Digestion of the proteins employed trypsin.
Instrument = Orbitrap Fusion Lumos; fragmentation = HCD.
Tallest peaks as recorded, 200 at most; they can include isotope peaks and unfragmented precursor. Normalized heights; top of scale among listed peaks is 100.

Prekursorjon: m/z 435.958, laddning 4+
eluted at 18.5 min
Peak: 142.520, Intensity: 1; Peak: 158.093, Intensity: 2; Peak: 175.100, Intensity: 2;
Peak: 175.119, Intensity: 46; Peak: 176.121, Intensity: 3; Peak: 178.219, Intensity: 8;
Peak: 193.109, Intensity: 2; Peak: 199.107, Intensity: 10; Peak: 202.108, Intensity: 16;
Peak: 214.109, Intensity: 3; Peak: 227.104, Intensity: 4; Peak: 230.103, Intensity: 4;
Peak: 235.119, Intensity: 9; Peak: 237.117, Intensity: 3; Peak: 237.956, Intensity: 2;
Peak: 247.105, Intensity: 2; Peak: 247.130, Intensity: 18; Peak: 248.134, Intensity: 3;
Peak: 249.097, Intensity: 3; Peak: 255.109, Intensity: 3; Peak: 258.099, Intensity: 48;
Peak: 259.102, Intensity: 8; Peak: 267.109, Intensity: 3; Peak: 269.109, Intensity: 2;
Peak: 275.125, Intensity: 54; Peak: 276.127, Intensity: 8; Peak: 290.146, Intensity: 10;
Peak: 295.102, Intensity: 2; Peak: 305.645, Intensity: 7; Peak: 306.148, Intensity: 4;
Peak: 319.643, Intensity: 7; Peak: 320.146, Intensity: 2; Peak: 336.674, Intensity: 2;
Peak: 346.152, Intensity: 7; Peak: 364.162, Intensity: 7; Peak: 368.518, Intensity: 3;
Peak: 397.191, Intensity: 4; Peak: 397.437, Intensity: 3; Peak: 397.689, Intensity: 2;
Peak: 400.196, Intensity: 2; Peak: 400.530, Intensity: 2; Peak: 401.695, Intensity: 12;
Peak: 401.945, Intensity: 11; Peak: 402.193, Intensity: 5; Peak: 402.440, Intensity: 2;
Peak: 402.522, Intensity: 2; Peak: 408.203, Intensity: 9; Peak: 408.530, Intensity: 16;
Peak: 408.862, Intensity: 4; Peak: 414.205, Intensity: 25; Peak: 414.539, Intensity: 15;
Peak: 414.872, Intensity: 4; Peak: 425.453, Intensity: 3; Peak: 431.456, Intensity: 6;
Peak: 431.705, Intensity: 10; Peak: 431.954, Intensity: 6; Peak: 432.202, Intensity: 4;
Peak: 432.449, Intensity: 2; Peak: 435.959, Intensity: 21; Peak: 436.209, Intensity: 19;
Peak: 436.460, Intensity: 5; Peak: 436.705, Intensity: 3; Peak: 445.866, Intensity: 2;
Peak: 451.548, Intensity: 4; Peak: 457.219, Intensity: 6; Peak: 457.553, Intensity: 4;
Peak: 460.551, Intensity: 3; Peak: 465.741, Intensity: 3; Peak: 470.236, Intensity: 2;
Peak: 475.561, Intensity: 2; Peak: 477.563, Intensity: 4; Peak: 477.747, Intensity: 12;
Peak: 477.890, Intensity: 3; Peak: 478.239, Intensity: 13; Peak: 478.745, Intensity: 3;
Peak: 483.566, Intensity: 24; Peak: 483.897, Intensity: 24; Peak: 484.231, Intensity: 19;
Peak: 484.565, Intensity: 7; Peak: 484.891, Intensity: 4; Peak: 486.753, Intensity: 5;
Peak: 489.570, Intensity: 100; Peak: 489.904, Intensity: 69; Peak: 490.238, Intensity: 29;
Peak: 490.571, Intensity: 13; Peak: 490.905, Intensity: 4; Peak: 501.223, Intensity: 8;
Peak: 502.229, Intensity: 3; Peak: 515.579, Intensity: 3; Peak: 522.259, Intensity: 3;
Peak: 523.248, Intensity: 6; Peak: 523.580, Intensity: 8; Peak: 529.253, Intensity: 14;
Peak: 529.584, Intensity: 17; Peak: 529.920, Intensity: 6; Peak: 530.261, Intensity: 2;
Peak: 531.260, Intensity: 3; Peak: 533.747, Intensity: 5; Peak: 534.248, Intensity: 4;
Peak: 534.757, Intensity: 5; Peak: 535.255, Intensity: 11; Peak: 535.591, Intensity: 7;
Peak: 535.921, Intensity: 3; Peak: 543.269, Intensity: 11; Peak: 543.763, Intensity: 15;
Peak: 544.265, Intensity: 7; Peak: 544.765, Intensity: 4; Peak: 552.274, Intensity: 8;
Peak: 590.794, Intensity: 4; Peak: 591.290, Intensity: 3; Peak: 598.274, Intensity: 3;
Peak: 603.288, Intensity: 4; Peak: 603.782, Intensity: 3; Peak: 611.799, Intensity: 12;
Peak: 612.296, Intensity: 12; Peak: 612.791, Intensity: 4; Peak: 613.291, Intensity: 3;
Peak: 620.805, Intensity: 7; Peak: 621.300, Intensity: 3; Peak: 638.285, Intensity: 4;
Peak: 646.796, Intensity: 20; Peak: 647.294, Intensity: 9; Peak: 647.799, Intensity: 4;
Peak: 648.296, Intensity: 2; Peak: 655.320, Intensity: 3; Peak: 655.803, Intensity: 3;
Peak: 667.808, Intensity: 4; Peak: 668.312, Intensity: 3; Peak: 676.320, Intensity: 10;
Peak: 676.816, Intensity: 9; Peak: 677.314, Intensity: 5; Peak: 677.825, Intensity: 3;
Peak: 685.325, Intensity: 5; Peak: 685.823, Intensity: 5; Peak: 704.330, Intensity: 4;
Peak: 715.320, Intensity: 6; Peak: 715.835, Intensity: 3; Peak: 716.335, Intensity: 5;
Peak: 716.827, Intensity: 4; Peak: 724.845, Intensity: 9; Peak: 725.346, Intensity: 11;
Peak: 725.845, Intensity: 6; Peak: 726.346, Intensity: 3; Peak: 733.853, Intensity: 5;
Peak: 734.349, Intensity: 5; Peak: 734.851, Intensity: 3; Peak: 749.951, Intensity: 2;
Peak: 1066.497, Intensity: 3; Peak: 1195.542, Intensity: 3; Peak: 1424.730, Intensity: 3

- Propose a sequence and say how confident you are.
  HHPEHMSGRPREDR, secure

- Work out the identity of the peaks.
  489.570 y12^3, 489.904 y12^3 M+1, 275.125 b2, 175.119 y1, 490.238 y12^3 M+2, 414.205 y10^3, 435.959 precursor^4, 436.209 precursor^4 M+1, 247.130 a2, 414.539 y10^3 M+1, 543.763 y9-NH3^2, 490.571 y12^3 M+3, 478.239 y8-NH3^2, 612.296 y10-NH3^2, 477.747 y8-H2O^2, 611.799 y10-H2O^2, 401.695 y13^4, 535.255 y13^3, 543.269 y9-H2O^2, 725.346 y12-H2O^2 M+1, 401.945 y13^4 M+1, 199.107 internal PE-CO, 431.705 precursor-NH3^4, 676.320 y11-H2O^2, 290.146 y2, 676.816 y11-H2O^2 M+1, 724.845 y12-H2O^2, 235.119 internal HP, 501.223 b4, 276.127 b2 M+1, 552.274 y9^2, 535.591 y13^3 M+1, 544.265 y9-NH3^2 M+1, 346.152 internal HPE-H2O, 620.805 y10^2, 364.162 internal HPE, 319.643 b5^2, 431.954 precursor-NH3^4 M+1, 431.456 precursor-H2O^4, 725.845 y12-H2O^2 M+2, 457.219 y11^3, 402.193 y13^4 M+2, 733.853 y12^2, 734.349 y12^2 M+1, 677.314 y11-H2O^2 M+2, 486.753 y8^2, 436.460 precursor^4 M+2, 685.823 y11^2 M+1, 685.325 y11^2, 414.872 y10^3 M+2, 457.553 y11^3 M+1, 227.104 internal PE, 432.202 internal MSGR, 638.285 b5, 544.765 y9-NH3^2 M+2, 478.745 y8-NH3^2 M+1, 655.320 y5-NH3, 368.518 y9^3, 249.097 internal EH-H2O, 176.121 y1 M+1, 726.346 y12-H2O^2 M+3, 535.921 y13^3 M+2, 502.229 b4 M+1, 734.851 y12^2 M+2, 267.109 internal EH, 248.134 a2 M+1, 158.093 y1-NH3, 336.674 y5^2, 269.109 internal HM, 402.440 y13^4 M+3, 320.146 b5^2 M+1